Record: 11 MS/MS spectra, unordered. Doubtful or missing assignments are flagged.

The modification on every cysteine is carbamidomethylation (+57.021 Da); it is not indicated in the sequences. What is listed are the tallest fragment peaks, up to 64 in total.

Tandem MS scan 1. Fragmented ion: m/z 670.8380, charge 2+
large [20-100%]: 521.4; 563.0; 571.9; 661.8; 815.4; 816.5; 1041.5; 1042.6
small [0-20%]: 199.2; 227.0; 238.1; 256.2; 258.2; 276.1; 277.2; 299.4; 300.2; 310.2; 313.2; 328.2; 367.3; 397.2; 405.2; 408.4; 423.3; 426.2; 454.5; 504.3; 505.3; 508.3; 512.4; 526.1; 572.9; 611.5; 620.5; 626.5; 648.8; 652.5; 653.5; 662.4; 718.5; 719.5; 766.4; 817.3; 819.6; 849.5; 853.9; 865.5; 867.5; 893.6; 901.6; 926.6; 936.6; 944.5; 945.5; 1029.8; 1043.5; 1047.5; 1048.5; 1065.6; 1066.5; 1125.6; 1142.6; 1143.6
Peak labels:
b2: 199.2
y2: 276.1
b3: 300.2
b4: 397.2
y3: 405.2
y7^2+: 408.4
y4: 504.3
y4 isotope: 505.3
b5-H2O: 508.3
y9^2+: 521.4
b5: 526.1
y10-H2O^2+: 563.0
y10^2+: 571.9
y11^2+: 620.5
parent-H2O^2+: 661.8
y7: 815.4
y7 isotope: 816.5
b9: 936.6
y8: 944.5
y8 isotope: 945.5
y9: 1041.5
y9 isotope: 1042.6
b10-H2O: 1047.5
b10: 1065.6
b10 isotope: 1066.5
y10: 1142.6
y10 isotope: 1143.6
Possible identities:
1. TPTPEPAE(me)VETR (prob. 0.85)
Modifications: methylation on E8 | Precursor mass error: -0.4 ppm | Cleavages seen: 8 of 11

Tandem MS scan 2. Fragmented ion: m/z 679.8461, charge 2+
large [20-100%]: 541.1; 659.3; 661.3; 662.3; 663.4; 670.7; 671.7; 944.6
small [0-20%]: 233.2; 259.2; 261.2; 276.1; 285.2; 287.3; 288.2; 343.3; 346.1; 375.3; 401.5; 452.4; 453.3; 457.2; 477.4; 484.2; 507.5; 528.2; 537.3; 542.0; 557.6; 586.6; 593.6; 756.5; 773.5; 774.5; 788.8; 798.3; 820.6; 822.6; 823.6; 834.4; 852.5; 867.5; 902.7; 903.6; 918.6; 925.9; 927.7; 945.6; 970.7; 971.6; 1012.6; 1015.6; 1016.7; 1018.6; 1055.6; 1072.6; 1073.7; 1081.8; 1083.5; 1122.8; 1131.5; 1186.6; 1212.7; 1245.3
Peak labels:
a2 or y2-NH3: 259.2
y2: 276.1
b2: 287.3
y4: 537.3
parent-H2O^2+: 670.7
y6-NH3: 756.5
y6: 773.5
y6 isotope: 774.5
b7: 822.6
b8-H2O: 918.6
y8: 944.6
y8 isotope: 945.6
y9-NH3: 1055.6
y9: 1072.6
y9 isotope: 1073.7
b10: 1212.7
Possible identities:
1. (+26)-IFQGNVHNFEK (prob. 0.85)
Modifications: an acetaldehyde adduct on the N-terminus | Precursor mass error: -0.2 ppm | Cleavages seen: 6 of 10

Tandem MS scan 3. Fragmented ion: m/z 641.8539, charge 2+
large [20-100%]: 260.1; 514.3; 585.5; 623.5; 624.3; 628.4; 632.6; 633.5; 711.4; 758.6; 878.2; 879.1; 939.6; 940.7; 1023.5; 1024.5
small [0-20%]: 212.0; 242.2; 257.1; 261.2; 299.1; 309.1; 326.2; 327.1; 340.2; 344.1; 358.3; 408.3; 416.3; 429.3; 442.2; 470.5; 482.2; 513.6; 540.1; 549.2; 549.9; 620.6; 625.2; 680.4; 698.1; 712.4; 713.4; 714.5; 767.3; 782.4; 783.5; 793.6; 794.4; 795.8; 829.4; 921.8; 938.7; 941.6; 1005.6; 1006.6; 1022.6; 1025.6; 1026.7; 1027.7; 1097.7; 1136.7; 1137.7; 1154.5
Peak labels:
y2-H2O: 242.2
b3: 257.1
y2: 260.1
b4-H2O: 326.2
b4: 344.1
y3-NH3: 358.3
y8^2+: 470.5
y9^2+: 514.3
y10^2+: 549.2
y5: 585.5
parent-H2O^2+: 632.6
b7-H2O: 680.4
y6: 713.4
y6 isotope: 714.5
y8: 939.6
y8 isotope: 940.7
b10-H2O: 1005.6
b10-NH3: 1006.6
b10: 1023.5
b10 isotope: 1024.5
y9: 1026.7
y9 isotope: 1027.7
y10: 1097.7
b11: 1136.7
b11 isotope: 1137.7
Possible identities:
1. ANASPQ(deam)KPLDLK (prob. 0.95)
Modifications: deamidation on Q6 | Precursor mass error: +0.3 ppm | Cleavages seen: 7 of 11

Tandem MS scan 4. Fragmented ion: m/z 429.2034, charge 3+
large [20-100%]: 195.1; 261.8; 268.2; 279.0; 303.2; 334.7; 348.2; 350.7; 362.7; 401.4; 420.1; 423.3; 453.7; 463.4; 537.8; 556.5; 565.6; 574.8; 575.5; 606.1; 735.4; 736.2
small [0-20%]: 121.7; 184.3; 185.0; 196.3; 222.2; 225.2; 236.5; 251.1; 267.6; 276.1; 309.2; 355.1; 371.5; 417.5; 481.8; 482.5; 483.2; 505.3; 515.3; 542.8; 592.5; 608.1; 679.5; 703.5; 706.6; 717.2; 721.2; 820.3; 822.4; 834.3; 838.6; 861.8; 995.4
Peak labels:
b2: 195.1
b5^2+: 276.1
y2: 303.2
b9^3+: 371.5
parent-H2O^3+: 423.3
y3: 463.4
y7^2+: 481.8
b8-H2O^2+: 483.2
b9^2+: 556.5
y9^2+: 574.8
y5: 735.4
y6: 834.3
Possible identities:
1. HGEKVEE(me)CQR (prob. 0.50)
2. HGEKVE(me)ECQR (prob. 0.40)
The fragments leave the site open.

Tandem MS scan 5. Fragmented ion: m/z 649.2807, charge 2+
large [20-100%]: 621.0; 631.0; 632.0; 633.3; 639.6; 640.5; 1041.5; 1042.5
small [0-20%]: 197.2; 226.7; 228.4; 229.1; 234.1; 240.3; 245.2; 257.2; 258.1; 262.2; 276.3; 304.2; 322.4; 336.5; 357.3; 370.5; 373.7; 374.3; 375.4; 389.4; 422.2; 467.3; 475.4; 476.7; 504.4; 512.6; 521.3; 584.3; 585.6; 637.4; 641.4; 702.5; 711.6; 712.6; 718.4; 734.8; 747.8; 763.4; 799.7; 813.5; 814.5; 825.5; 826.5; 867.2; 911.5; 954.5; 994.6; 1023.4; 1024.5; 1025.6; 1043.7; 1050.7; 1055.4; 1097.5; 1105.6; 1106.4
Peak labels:
a2: 229.1
b2: 257.2
y2: 304.2
y3: 467.3
y8^2+: 521.3
parent-H2O^2+: 640.5
b7-H2O: 813.5
b7-NH3: 814.5
y6: 825.5
y6 isotope: 826.5
y7: 954.5
y8-H2O: 1023.4
y8: 1041.5
y8 isotope: 1042.5
b9-H2O: 1105.6
b9-NH3: 1106.4
Possible identities:
1. LE(me)SENDEYER (prob. 0.85)
Modifications: methylation on E2 | Precursor mass error: -0.1 ppm | Cleavages seen: 5 of 9

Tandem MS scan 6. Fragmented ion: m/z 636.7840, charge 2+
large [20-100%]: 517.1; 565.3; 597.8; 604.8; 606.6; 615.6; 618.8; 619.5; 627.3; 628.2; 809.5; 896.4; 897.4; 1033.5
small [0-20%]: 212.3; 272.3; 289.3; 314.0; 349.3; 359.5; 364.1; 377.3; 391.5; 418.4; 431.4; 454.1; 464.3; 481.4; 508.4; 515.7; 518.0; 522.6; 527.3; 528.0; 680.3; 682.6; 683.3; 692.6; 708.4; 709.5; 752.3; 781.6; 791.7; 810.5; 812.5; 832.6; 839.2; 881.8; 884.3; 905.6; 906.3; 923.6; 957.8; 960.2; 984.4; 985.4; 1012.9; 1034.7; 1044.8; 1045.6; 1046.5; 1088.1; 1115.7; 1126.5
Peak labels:
a2: 212.3
y2-NH3: 272.3
y2: 289.3
a3: 349.3
b3: 377.3
y3: 418.4
b4: 464.3
y8-H2O^2+: 508.4
y8^2+: 517.1
y4: 565.3
parent-H2O^2+: 628.2
y5: 680.3
b6: 708.4
b6 isotope: 709.5
y6: 809.5
y6 isotope: 810.5
y7: 896.4
y7 isotope: 897.4
b8: 984.4
b8 isotope: 985.4
y8: 1033.5
y8 isotope: 1034.7
Possible identities:
1. (+26)-NVHSEDFENR (prob. 0.75)

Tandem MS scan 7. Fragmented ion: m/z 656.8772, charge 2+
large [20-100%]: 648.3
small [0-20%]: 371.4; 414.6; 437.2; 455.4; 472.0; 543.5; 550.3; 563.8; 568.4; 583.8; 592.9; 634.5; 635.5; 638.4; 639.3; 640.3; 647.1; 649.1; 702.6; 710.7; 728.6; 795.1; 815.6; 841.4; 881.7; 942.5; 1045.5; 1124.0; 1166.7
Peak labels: no ion series assigned
Possible identities: no reliable match

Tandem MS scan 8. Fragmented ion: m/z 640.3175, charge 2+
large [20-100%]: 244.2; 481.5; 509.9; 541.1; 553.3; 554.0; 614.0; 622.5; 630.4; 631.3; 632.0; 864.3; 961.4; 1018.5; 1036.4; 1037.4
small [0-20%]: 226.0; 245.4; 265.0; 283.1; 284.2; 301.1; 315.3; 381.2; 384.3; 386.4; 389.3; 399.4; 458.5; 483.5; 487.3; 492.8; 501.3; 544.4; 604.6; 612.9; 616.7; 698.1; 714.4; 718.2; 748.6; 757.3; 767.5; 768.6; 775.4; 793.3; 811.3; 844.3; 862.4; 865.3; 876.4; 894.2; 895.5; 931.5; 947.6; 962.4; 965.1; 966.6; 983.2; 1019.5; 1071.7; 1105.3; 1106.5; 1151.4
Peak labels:
y2-H2O: 226.0
y2: 244.2
b4-H2O: 301.1
y3: 315.3
y7^2+: 384.3
y9^2+: 481.5
y5: 487.3
y10^2+: 509.9
y11-H2O^2+: 544.4
y11^2+: 553.3
y6: 630.4
parent-H2O^2+: 631.3
y7: 767.5
b8-H2O: 775.4
b8: 793.3
y8: 864.3
y8 isotope: 865.3
b9-H2O: 876.4
b9: 894.2
y9: 961.4
y9 isotope: 962.4
y10: 1018.5
y10 isotope: 1019.5
b11: 1036.4
b11 isotope: 1037.4
Possible identities:
1. SSSGPPHE(me)TAAPK (prob. 0.90)
Modifications: methylation on E8 | Precursor mass error: +0.0 ppm | Cleavages seen: 10 of 12

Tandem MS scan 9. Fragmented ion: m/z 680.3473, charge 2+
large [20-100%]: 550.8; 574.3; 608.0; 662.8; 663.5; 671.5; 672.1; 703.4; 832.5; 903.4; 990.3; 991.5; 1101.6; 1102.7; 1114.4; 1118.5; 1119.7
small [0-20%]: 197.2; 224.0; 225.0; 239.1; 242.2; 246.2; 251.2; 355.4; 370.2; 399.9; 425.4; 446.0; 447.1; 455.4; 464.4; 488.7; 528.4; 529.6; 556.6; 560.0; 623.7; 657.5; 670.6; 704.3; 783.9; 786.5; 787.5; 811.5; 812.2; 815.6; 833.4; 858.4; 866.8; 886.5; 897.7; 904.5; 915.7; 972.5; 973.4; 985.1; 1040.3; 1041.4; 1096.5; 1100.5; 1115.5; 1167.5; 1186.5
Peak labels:
b2: 242.2
y2: 246.2
b3: 370.2
y4: 446.0
y4 isotope: 447.1
b5: 528.4
y10^2+: 560.0
y5: 574.3
y11^2+: 623.7
b6: 657.5
parent-H2O^2+: 671.5
y6: 703.4
y6 isotope: 704.3
b7: 786.5
y7: 832.5
y7 isotope: 833.4
y8: 903.4
y8 isotope: 904.5
y9-H2O: 972.5
y9-NH3: 973.4
y9: 990.3
y9 isotope: 991.5
b10-H2O: 1096.5
y10-H2O: 1100.5
b10: 1114.4
b10 isotope: 1115.5
y10: 1118.5
b11-H2O: 1167.5
Possible identities:
1. LKQSAEEQAQ(deam)AR (prob. 0.90)
2. LKQSAEEQ(deam)AQAR (prob. 0.10)
The fragments leave the site open.
Modifications: deamidation on Q10 | Precursor mass error: +0.8 ppm | Cleavages seen: 9 of 11

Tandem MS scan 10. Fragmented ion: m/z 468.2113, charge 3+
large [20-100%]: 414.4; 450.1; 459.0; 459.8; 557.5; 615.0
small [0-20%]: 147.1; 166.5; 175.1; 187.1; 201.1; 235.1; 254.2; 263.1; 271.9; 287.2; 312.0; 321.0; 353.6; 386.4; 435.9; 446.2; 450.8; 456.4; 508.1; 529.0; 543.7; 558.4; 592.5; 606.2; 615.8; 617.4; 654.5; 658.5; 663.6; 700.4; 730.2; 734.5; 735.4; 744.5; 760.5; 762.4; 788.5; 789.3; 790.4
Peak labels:
a2: 147.1
y5^2+: 321.0
y3: 446.2
y9^2+: 529.0
y10^2+: 557.5
y11^2+ or b12^2+: 615.0
y12^2+: 658.5
Possible identities:
1. SSDGGSE(me)EPPDRR (prob. 0.60)
2. SSDGGSEE(me)PPDRR (prob. 0.25)
The fragments leave the site open.

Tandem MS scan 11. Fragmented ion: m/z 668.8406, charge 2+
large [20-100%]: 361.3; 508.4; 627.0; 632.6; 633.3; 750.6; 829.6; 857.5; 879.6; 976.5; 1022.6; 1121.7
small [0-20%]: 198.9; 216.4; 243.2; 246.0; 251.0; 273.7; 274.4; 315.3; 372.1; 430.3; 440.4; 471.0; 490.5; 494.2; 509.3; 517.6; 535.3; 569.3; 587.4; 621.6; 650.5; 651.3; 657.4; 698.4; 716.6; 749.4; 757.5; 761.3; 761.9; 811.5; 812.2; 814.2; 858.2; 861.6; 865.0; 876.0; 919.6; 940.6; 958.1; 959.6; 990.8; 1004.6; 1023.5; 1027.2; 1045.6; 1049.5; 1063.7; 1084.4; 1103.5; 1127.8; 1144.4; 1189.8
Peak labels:
b2: 216.4
y2: 274.4
b3: 315.3
y3: 361.3
a4: 430.3
y4-H2O: 490.5
y4: 508.4
y4 isotope: 509.3
b5-H2O: 569.3
b5: 587.4
y5: 621.6
b6-H2O: 698.4
b6: 716.6
y6: 750.6
b7-H2O: 811.5
b7: 829.6
y7-H2O: 861.6
y7: 879.6
b8-NH3: 959.6
b8: 976.5
y8-H2O: 1004.6
y8: 1022.6
y8 isotope: 1023.5
b9-H2O: 1045.6
b9: 1063.7
y9: 1121.7
Possible identities:
1. SQVE(me)EELFSVR (prob. 0.90)
Modifications: methylation on E4 | Precursor mass error: -0.3 ppm | Cleavages seen: 8 of 10

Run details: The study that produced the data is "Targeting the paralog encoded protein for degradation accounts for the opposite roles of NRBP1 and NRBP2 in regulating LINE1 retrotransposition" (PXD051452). Sample: Homo sapiens. Proteolysis: trypsin. Fragment m/z values are accurate only to about 0.5.